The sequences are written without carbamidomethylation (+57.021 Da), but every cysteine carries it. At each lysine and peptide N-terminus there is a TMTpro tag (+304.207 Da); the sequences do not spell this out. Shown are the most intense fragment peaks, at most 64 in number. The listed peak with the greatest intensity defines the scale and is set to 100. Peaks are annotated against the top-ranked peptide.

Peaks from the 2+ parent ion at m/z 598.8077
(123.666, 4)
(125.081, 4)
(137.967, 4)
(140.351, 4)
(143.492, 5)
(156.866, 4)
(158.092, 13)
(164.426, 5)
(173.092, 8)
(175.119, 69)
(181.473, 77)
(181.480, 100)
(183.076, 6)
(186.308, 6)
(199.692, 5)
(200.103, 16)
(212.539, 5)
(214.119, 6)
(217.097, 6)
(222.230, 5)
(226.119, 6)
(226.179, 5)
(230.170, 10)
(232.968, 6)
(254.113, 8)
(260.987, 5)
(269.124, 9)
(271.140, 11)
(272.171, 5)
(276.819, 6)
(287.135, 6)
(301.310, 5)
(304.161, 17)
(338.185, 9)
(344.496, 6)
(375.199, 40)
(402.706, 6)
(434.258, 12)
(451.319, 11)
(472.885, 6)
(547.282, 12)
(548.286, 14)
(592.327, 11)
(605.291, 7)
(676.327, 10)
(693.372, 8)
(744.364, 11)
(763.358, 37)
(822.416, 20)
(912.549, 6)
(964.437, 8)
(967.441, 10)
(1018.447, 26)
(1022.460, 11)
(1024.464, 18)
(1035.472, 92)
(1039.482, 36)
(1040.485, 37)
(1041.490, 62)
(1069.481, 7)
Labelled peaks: {"175.119": "y1", "304.161": "y2", "375.199": "y3", "605.291": "y5", "676.327": "y6", "763.358": "y7", "434.258": "b1", "592.327": "b3", "693.372": "b4", "822.416": "b5", "158.092": "y1-17", "287.135": "y2-17"}
Likeliest peptide: ESATEAER
Reliability: 0.99
Modified residues: only the fixed ones | Monoisotopic mass: 1195.6005 Da | Backbone bonds with an ion: 7 of 7 | Measured neutral mass: 1195.601 Da | Order not fixed by the main ion series: none

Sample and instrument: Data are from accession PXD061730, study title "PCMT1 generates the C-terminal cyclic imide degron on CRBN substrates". Species in the dataset: Homo sapiens and Mus musculus. Experimental condition: run type: fraction series; material: hippocampus; tmt channels: wild type and Crbn knockout mice (4 each); fraction: 7. Proteolysis: trypsin. Tandem mass spectra were obtained on Orbitrap Eclipse by means of HCD fragmentation.